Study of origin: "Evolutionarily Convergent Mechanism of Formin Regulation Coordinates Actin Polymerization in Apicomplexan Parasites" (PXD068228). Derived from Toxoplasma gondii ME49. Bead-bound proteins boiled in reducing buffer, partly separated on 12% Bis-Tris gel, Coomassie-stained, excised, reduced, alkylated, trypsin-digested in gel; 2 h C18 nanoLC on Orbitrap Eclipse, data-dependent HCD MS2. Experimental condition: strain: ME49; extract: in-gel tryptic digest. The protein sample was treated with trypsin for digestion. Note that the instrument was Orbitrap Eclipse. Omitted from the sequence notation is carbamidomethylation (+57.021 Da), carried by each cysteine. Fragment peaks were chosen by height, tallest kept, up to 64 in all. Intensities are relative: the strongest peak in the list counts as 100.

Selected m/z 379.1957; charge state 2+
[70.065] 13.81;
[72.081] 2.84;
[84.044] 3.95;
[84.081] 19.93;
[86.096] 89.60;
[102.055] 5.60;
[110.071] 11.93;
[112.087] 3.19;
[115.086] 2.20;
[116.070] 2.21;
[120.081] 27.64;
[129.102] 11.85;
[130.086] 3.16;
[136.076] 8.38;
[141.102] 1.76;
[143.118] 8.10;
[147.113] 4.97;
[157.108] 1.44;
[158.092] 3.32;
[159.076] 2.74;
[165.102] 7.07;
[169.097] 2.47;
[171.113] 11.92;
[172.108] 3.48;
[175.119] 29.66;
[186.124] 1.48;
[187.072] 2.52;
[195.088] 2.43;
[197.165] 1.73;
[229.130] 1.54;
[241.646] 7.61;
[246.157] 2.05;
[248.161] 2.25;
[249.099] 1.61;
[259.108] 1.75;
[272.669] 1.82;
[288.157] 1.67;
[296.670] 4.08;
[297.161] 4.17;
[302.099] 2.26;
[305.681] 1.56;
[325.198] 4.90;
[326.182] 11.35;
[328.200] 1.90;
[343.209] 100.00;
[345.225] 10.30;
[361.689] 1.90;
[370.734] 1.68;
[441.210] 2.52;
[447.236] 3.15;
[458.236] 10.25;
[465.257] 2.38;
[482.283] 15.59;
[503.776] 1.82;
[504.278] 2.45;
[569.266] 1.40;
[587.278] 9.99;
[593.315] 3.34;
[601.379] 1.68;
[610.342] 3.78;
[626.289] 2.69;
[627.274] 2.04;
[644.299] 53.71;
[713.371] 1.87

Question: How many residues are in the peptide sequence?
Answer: 7 residues long.

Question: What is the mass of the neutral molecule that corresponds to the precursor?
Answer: From (m/z − 1.00728) × 2 we get 756.377 Da.

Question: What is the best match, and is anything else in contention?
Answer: LGEDPAR (confidence 0.99)

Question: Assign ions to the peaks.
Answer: 70.065 Imm-P, 84.044 Imm-E-H2O, 86.096 Imm-L/I, 102.055 Imm-E, 112.087 Imm-R-NH3, 141.102 internal-PA-CO, 143.118 a2, 157.108 y1-H2O, 158.092 y1-NH3, 159.076 internal-GE-CO, 169.097 internal-PA, 171.113 b2, 175.119 y1, 187.072 internal-GE, 229.130 y2-NH3, 246.157 y2, 302.099 internal-GED, 325.198 y3-H2O, 326.182 y3-NH3, 343.209 y3, 441.210 y4-NH3, 458.236 y4, 569.266 y5-H2O, 587.278 y5, 626.289 y6-H2O, 627.274 y6-NH3, 644.299 y6